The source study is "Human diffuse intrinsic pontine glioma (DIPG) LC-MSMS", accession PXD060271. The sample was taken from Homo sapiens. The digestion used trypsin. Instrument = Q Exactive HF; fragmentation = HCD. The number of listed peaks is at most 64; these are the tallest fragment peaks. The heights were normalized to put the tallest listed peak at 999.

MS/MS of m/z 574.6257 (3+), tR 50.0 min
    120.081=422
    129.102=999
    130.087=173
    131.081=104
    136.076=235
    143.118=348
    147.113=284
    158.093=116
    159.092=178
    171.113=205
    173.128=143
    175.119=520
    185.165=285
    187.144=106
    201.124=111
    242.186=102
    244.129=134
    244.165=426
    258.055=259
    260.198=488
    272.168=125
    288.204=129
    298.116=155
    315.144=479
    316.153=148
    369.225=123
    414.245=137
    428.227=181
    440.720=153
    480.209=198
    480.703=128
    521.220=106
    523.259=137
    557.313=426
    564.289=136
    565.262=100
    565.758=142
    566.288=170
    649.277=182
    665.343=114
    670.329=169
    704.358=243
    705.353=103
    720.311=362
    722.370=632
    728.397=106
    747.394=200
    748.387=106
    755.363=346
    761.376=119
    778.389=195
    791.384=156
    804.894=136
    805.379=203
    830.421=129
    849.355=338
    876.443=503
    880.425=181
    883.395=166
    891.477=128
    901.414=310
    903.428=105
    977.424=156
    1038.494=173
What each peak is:
y1	147.11
y6	564.29
y7	665.34
y8	722.37
y16(2+)	761.38
b2	201.12
b5	523.26
b6	670.33
b9	901.41
y1-H2O	129.10
y1-NH3	130.09
y8-H2O	704.36
y8-NH3	705.35
b9-H2O	883.40
a2	173.13
int. SGV	244.13
immonium F	120.08
First choice: SIHANFSSGVGTTAASSK (highly likely, 90%)
Formula: C72H116N22O27 | Precursor mass error: +10.0 ppm | Protein: Ankyrin repeat and KH domain-containing protein 1 (ANKHD1, Q8IWZ3) | Location: 1787-1804 | Taxon: Homo sapiens